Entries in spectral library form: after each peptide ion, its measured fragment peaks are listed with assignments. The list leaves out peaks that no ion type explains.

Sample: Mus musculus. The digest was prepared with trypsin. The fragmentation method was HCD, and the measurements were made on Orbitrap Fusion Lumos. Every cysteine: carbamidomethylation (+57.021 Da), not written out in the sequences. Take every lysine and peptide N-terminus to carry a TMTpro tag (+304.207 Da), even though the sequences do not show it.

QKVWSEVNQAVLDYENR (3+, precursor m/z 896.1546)
	136.076 = 60 immonium Y
	158.092 = 53 y1-NH3
	175.119 = 214 y1
	243.108 = 56 int. NQ
	272.135 = 112 y2-NH3
	289.162 = 332 y2
	305.215 = 127 tag ion
	405.278 = 58 a1
	418.205 = 76 y3
	433.271 = 115 b1
	433.294 = 132 b2++
	482.826 = 276 b3++
	564.243 = 50 y4-NH3
	575.866 = 113 b4++
	581.268 = 1000 y4
	619.382 = 176 b5++
	674.897 = 73 b6-H2O++
	683.903 = 445 b6++
	696.295 = 221 y5
	733.437 = 220 b7++
	790.460 = 221 b8++
	809.381 = 272 y6
	854.489 = 216 b9++
	865.577 = 56 b2
	881.497 = 61 b10-NH3++
	890.007 = 208 b10++
	908.447 = 239 y7
	939.538 = 71 b11++
	979.487 = 302 y8
	1107.539 = 150 y9
	1204.565 = 55 y10-NH3
	1221.582 = 297 y10
	1320.653 = 144 y11
	1449.699 = 96 y12
	1536.735 = 165 y13
	1722.813 = 224 y14
Chance of being right: 99%